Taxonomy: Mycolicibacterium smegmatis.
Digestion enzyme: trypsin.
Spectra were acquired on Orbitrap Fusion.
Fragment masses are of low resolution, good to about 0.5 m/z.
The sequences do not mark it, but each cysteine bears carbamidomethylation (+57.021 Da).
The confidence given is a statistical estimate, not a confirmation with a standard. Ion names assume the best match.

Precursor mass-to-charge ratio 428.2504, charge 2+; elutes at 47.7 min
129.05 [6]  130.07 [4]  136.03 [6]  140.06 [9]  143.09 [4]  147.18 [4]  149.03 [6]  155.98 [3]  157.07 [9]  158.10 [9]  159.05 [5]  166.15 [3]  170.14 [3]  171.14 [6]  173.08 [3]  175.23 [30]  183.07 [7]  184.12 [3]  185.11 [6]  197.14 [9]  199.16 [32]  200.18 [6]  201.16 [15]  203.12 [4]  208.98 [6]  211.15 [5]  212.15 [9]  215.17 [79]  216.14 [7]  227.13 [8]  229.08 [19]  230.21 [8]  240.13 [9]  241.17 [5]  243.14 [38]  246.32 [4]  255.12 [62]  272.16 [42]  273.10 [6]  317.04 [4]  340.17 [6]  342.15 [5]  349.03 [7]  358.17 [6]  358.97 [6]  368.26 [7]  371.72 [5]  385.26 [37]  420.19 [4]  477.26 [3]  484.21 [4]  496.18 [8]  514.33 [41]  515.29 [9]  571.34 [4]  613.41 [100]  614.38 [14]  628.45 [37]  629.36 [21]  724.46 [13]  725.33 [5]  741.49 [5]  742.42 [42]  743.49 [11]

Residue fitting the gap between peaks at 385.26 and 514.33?
A residue mass of 129.04, that of glutamate (E), matches the observed gap of 129.07.

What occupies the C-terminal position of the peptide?
R = arginine.

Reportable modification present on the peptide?
Nope.

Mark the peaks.
mz,ion
157.07,y1-H2O+
175.23,y1+
215.17,a2+
243.14,b2+
255.12,y2-NH3+
272.16,y2+
342.15,b3+
368.26,y3-NH3+
371.72,y6++
385.26,y3+
514.33,y4+
515.29,y4+ isotope
613.41,y5+
614.38,y5+ isotope
724.46,y6-H2O+
742.42,y6+
743.49,y6+ isotope

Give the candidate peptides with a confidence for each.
{"LEVEIPR": "99%"}

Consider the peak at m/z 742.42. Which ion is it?
Identity of m/z 742.42: y6+ - the last 6 residues (EVEIPR), charge 1+.